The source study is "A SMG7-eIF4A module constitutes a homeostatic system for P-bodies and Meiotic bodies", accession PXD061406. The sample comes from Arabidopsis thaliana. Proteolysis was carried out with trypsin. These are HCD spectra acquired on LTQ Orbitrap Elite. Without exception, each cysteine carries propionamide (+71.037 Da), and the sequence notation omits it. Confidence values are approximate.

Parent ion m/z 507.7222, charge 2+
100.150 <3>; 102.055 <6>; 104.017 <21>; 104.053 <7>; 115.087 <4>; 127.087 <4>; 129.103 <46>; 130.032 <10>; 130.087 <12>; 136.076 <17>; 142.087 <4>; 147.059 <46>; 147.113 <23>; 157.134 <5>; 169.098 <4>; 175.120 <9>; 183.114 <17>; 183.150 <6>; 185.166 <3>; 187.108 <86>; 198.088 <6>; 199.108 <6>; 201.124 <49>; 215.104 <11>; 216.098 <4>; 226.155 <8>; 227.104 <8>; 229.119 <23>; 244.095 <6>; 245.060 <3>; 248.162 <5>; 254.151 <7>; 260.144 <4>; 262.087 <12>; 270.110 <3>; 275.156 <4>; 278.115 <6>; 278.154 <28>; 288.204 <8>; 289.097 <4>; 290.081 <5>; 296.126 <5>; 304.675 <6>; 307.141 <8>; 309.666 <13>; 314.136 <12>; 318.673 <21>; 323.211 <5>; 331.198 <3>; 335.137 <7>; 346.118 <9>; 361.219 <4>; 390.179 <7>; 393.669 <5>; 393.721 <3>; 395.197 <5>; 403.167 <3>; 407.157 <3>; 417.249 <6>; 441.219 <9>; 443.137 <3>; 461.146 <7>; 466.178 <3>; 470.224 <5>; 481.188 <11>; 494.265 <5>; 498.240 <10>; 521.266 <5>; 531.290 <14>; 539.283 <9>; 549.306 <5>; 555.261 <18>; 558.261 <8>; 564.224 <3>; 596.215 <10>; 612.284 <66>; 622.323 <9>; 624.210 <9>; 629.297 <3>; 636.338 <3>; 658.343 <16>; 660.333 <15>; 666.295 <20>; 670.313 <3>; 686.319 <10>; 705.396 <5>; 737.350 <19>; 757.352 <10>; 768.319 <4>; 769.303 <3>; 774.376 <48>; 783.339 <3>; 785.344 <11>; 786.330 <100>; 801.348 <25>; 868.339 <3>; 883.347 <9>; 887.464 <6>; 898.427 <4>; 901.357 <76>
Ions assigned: 147.113 is y1 | 278.154 is y2 | 441.219 is y3 | 498.240 is y4 | 555.261 is y5 | 612.284 is y6 | 786.330 is y7 | 393.669 is y7++ | 901.357 is y8 | 229.119 is b2 | 403.167 is b3 | 868.339 is b8 | 129.103 is y1-H2O | 130.087 is y1-NH3 | 260.144 is y2-H2O | 769.303 is y7-NH3 | 883.347 is y8-H2O | 201.124 is a2 | 278.115 is internal GGY | 289.097 is internal CGG | 335.137 is internal GGGY | 346.118 is internal CGGG | 104.053 is M immonium | 136.076 is Y immonium
First choice: LDCGGGYMK
Estimated probability: 99%
Modifications: only the fixed ones
Molecular formula: C42H67N11O14S2
Share of listed intensity explained: 42%
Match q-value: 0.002